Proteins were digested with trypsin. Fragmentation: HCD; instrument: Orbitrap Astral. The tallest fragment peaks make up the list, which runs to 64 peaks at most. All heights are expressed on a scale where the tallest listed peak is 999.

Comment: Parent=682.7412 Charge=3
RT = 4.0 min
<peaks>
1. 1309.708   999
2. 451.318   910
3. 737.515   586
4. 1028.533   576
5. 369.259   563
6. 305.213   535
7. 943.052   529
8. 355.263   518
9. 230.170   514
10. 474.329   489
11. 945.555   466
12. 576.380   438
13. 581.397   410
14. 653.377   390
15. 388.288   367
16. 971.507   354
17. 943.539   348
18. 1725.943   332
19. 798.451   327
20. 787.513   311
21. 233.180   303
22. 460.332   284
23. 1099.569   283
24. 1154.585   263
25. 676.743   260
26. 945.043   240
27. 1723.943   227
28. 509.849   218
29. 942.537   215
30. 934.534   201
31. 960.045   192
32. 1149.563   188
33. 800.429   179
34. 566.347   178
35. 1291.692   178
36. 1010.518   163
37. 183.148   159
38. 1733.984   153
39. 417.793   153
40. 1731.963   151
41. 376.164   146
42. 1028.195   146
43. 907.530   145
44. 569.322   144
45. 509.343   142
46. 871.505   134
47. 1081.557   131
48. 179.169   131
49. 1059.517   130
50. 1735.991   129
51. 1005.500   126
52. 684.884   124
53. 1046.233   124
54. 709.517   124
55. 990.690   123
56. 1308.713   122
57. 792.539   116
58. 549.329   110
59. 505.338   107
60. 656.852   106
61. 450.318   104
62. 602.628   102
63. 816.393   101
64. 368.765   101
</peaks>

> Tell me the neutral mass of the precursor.
A neutral mass of 2045.202 Da follows from (m/z − 1.00728) × 3.

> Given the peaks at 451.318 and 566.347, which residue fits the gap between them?
gap=115.029; residue=aspartate (D); residue mass=115.027

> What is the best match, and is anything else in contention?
{"(+304.21)-K(+304.21)PIAGGGGFSDK(+304.21)": "almost certain, 99%"}

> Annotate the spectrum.
y1 (451.32), y2 (566.35), y3 (653.38), y7 (971.51), y8 (1028.53), y9 (1099.57), y11 (1309.71), b1 (737.52), b1^2 (369.26), b2^2 (417.79), b3^2 (474.33), b4^2 (509.85), b11^2 (798.45), y8-H2O (1010.52), y9-H2O (1081.56), y11-H2O (1291.69), a1 (709.52), precursor-H2O^3 (676.74), whole tag (305.21)

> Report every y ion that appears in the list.
y1, y2, y3, y7, y8, y9 and y11.

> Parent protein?
CD99 antigen-like protein 2 (CD99L2, Q8TCZ2), residues 137 to 148.

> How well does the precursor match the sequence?
The m/z should be 682.7436 in theory, so the error is -3.6 ppm.